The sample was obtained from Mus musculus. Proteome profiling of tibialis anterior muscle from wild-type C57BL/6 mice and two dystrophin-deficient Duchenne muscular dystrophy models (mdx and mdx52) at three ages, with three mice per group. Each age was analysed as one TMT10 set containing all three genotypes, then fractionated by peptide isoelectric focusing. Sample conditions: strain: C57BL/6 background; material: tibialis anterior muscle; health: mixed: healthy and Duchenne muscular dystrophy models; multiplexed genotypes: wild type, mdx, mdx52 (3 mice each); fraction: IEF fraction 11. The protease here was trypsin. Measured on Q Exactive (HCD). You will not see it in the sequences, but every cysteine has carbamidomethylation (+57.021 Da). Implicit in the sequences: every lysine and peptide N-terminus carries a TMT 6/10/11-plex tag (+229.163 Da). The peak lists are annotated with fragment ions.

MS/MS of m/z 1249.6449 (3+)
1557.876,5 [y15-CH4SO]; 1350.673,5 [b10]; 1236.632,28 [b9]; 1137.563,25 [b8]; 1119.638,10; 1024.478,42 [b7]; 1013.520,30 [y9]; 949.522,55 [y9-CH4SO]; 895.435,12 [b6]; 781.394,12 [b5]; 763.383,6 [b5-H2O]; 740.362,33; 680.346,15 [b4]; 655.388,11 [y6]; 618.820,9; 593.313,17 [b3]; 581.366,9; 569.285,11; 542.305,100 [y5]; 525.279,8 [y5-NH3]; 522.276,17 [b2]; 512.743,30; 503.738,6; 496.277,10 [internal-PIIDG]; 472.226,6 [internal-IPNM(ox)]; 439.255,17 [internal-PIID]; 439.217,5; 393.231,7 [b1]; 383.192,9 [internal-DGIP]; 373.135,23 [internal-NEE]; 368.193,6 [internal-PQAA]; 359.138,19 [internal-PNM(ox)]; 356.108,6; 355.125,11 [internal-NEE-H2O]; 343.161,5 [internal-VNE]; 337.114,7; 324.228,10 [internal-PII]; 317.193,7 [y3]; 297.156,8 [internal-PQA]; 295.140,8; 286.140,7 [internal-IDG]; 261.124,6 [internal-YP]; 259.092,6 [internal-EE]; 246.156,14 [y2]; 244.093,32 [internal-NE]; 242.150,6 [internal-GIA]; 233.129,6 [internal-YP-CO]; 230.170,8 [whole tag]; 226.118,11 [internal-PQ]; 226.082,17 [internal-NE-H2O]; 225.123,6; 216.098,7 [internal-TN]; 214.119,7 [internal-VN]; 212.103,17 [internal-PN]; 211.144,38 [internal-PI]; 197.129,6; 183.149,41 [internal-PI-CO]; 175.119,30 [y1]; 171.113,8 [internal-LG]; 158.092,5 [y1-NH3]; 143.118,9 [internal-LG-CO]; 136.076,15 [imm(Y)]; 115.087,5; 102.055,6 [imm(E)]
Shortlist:
1. YEASTNELVNEELGIAYPIIDGIPNM(ox)IPQAAR (high, 99%)
Modifications: oxidation on M26; Precursor error: +1.4 ppm; Bond coverage: 16 of 31; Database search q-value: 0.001; Protein's organism: Mus musculus; Measured neutral mass: 3745.913 Da